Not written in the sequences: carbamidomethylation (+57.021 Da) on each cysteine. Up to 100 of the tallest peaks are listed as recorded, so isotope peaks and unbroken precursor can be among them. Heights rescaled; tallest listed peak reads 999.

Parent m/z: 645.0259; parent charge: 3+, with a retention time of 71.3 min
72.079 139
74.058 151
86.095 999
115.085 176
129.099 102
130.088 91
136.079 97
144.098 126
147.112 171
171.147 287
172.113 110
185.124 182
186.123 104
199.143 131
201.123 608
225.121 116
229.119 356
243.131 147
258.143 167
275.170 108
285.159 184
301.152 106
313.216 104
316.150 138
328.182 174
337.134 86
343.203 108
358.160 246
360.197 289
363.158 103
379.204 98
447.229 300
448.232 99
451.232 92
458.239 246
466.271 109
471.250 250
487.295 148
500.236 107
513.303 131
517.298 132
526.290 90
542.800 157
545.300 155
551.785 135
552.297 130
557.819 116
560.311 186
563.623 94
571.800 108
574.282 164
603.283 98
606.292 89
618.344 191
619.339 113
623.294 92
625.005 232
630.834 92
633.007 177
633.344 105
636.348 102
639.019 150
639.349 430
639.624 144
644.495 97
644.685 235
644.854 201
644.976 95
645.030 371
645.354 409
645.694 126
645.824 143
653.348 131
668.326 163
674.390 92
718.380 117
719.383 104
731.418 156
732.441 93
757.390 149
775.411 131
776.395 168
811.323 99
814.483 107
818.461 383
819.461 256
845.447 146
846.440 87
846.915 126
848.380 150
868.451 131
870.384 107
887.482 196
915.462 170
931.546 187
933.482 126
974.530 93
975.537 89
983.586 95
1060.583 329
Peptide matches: {"GKVDIFIGGIGTGGTISGAGR": 0.99}
Modified residues: none; Molecular formula: C84H141N25O27; Calculated mass: 1932.0429 Da; Intensity explained: 29%; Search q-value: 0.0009; From protein: Cysteine synthase (L484_020384, W9RQQ6); Location: 247-267
Explained peaks:
72.079,immonium V
74.058,immonium T
86.095,immonium L/I
186.123,b2
258.143,int. ISG
328.182,int. VDI
360.197,y4
379.204,y9-H2O++
447.229,y5
448.232,y5 isotope
458.239,y11-H2O++
513.303,b5
552.297,y13++
560.311,y6
571.800,y14-H2O++
639.019,precursor-H2O+++
639.349,precursor-NH3+++
718.380,y8
719.383,y8 isotope
757.390,y9-H2O
775.411,y9
887.482,b9
915.462,y11-H2O
933.482,y11

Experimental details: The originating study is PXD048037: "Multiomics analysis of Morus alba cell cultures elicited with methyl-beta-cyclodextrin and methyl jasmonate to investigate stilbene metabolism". The specimen is from Morus alba. Experimental condition: material: suspension culture cells; extract: total protein, phenol extraction, tryptic digest. Proteolysis: trypsin. Acquisition: CID on 6550 iFunnel Q-TOF LC/MS.